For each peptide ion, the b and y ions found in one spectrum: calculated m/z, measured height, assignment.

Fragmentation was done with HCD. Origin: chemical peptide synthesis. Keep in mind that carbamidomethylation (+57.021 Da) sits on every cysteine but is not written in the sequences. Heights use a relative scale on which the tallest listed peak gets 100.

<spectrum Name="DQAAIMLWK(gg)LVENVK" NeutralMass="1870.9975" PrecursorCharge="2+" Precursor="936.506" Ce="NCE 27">
<mz>147.113 244.093 246.181 315.130 360.224 386.167 489.267 499.251 565.322 588.335 630.292 687.384 701.419 743.376 743.926 779.445 814.963 863.453 878.993 929.455 943.557 1129.636 1171.593 1242.720 1284.677 1373.761 1383.745 1486.845 1512.788 1557.882 1628.919 1725.899</mz>
<i>9 28 7 43 26 78 40 44 3 26 36 7 31 32 9 11 21 4 5 17 50 83 8 56 7 100 10 40 7 15 8 3</i>
<assignment>"y1" "b2" "y2" "b3" "y3" "b4" "y4" "b5" "y8++" "y5" "b6" "y10++" "y6" "b7" "y11++" "y12++" "y13++" "b14++" "y14++" "b8" "y7" "y8" "b9" "y9" "b10" "y10" "b11" "y11" "b12" "y12" "y13" "b14"</assignment>
</spectrum>

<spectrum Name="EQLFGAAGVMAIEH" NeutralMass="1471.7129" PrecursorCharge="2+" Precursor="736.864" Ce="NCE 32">
<mz>156.077 258.108 285.119 371.193 398.203 469.241 600.281 756.371 827.408 898.445 955.467 1102.535 1215.619</mz>
<i>82 100 35 38 30 32 32 37 33 17 55 31 20</i>
<assignment>"y1" "b2" "y2" "b3" "y3" "y4" "y5" "y7" "y8" "y9" "y10" "y11" "y12"</assignment>
</spectrum>

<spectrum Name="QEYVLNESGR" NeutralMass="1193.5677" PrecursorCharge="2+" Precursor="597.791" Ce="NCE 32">
<mz>175.119 232.140 258.108 319.172 421.172 448.215 520.240 562.258 675.342 774.410 937.474 1066.516</mz>
<i>4 3 19 17 13 14 2 60 100 42 63 7</i>
<assignment>"y1" "y2" "b2" "y3" "b3" "y4" "b4" "y5" "y6" "y7" "y8" "y9"</assignment>
</spectrum>

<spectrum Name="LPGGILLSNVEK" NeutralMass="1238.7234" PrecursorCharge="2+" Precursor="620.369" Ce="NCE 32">
<mz>147.113 211.144 268.166 276.155 325.187 375.224 438.271 489.267 551.355 563.827 576.299 689.383 802.467 915.551 972.572 1029.594 1126.647</mz>
<i>11 15 3 10 39 4 22 6 11 100 25 31 42 5 14 52 12</i>
<assignment>"y1" "b2" "b3" "y2" "b4" "y3" "b5" "y4" "b6" "y11++" "y5" "y6" "y7" "y8" "y9" "y10" "y11"</assignment>
</spectrum>